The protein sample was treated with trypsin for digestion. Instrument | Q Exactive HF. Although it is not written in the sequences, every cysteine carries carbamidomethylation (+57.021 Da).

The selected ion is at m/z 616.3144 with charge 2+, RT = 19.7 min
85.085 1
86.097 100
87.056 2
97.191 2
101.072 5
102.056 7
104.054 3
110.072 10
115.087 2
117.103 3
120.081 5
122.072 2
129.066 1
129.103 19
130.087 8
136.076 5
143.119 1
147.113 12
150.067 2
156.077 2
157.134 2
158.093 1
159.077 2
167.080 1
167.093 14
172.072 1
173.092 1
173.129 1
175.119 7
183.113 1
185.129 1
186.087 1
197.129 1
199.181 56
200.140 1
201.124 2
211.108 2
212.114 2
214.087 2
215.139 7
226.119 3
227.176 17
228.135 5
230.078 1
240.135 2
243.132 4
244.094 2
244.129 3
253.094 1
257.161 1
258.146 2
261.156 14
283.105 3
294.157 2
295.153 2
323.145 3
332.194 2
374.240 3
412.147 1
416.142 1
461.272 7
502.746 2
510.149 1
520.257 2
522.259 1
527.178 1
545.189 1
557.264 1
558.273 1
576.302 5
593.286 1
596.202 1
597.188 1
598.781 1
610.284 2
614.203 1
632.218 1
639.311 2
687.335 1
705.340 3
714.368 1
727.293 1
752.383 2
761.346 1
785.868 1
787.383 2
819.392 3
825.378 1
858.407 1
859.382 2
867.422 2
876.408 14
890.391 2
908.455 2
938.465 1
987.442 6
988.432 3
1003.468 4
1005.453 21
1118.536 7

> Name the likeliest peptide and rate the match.
ILEGNEDSINK
How sure: 99%

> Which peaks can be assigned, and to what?
imm. L/I 86.097; imm. N 87.056; imm. E 102.056; y(1)-H2O 129.103; y(1)-NH3 130.087; y(1) 147.113; int(GN) 172.072; int(SI-CO) 173.129; int(SI-H2O) 183.113; a(2) 199.181; int(IN-CO) 200.140; int(SI) 201.124; b(2) 227.176; int(IN) 228.135; int(NE) 244.094; y(2)-NH3 244.129; y(2) 261.156; y(3) 374.240; int(GNED) 416.142; y(4) 461.272; y(5) 576.302; y(6)-H2O 687.335; y(6) 705.340; y(7) 819.392; y(8)-NH3 859.382; y(8) 876.408; y(9)-H2O 987.442; y(9)-NH3 988.432; y(9) 1005.453; y(10) 1118.536

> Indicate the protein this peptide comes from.
Hexamerin-like protein 2 (E0WBM7, Locusta migratoria), residues 358 to 368 (not unique: other genes encoding it, 1).